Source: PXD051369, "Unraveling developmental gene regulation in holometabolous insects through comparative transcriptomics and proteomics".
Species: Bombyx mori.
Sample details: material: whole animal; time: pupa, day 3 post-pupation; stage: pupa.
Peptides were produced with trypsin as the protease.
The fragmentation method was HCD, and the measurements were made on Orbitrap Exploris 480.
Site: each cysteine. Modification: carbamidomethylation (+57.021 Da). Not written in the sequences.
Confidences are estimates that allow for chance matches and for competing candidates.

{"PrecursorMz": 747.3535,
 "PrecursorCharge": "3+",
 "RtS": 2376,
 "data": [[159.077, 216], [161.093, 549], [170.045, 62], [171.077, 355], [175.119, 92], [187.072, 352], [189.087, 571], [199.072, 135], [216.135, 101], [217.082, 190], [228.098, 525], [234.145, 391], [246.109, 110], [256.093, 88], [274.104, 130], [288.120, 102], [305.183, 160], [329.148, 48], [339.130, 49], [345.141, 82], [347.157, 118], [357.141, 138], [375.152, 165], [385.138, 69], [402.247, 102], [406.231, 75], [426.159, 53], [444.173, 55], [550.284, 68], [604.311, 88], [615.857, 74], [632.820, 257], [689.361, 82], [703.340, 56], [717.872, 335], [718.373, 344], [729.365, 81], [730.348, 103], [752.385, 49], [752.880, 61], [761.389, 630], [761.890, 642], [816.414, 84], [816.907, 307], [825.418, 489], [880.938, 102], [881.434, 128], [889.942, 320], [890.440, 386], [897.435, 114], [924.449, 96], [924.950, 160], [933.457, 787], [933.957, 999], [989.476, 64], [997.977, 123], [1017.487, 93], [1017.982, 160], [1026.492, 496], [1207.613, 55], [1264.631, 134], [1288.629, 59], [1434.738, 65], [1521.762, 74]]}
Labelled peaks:
  933.96 y19++ 13C
  933.46 y19++
  761.89 y16++ 13C
  761.39 y16++
  189.09 b2
  161.09 a2
  228.10 b3-H2O
  1026.49 y21++
  825.42 y17++
  234.15 y2
  890.44 y18++ 13C
  171.08 b2-H2O
  187.07 internal-GE
  718.37 y15++ 13C
  717.87 y15++
  889.94 y18++
  816.91 y17-NH3++
  632.82 y13++
  159.08 internal-TG
  217.08 internal-ES
  375.15 b4
  924.95 y19-NH3++
  305.18 y3
  1017.98 y21-NH3++
  357.14 b4-H2O
  199.07 internal-ES-H2O
  1264.63 y13
  274.10 internal-GES
  881.43 y18-NH3++
  997.98 y20++
  347.16 a4
  897.44 y9
  246.11 b3
  880.94 y18-H2O++
  288.12 internal-TGE
  216.14 y2-H2O
  924.45 y19-H2O++
  1017.49 y21-H2O++
  256.09 internal-GES-H2O
  604.31 y12++
  816.41 y17-H2O++
  345.14 internal-SEQ
  689.36 y14++
  406.23 y4
  1521.76 y16
  550.28 y6
  1434.74 y15
  752.88 y16-NH3++
  444.17 b5-H2O
  1207.61 y12
  752.39 y16-H2O++
Rank 1: STGESEQSGLGGPRPSYGSTASK, near certain, 99%
Calculated mass: 2239.0353 Da; Source protein: Putative cuticle protein (BmorCPR11, C0H6K2); Location: 85-107; Species: Bombyx mori